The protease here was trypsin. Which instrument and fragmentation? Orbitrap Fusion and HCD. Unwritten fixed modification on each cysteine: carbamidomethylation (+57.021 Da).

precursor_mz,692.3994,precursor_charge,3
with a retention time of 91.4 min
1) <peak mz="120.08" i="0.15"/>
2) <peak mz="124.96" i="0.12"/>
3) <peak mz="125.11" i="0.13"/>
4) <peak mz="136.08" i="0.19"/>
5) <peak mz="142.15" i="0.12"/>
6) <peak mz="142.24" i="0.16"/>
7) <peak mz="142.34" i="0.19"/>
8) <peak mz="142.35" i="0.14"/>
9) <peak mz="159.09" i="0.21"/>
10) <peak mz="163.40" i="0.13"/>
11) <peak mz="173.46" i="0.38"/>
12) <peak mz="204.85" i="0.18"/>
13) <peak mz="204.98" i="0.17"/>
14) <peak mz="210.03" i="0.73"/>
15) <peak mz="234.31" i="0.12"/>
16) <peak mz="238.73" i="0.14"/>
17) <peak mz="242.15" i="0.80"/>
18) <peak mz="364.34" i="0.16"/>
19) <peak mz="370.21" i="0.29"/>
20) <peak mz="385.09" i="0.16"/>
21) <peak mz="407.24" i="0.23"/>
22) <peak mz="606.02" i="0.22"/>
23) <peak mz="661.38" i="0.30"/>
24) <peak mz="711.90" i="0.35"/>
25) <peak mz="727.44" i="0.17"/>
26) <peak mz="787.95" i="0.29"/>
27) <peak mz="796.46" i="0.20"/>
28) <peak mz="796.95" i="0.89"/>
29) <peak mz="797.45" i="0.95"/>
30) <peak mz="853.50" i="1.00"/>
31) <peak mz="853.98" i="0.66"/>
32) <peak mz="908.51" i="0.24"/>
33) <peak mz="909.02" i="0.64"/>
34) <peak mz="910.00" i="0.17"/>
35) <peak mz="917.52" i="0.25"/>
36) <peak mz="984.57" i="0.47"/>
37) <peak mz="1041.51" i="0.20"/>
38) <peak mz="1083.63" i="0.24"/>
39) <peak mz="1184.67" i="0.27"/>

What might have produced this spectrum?
1) GAIQLGITHTVGSLSTK[Label:2H(4)]PER[Label:13C(6)] | near certain, 99%

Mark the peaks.
- 407.24: y3 +PER[Label:13C(6)]
- 727.44: y6 +STK[Label:2H(4)]
- 984.57: y9 +GSL
- 1083.63: y10 +V
- 1184.67: y11 +T
- 661.38: y12++ +H
- 711.90: y13++ +T
- 796.95: y15++ +GI
- 853.50: y16++ +L
- 917.52: y17++ +Q
- 242.15: b3 +GAI
- 370.21: b4 +Q
- 787.95: y15-H2O++
- 908.51: y17-H2O++
- 909.02: y17-NH3++
- 797.45: y15++ isotope

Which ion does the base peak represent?
The peak at m/z 853.50 is y16++: the last 16 residues (LGITHTVGSLSTKPER), charge 2+.

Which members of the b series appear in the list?
b3 and b4.

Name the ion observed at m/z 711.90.
m/z 711.90 is labelled y13++, which refers to the last 13 residues (THTVGSLSTKPER), charge 2+.

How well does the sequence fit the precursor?
Computed m/z 692.3999, giving -0.8 ppm error.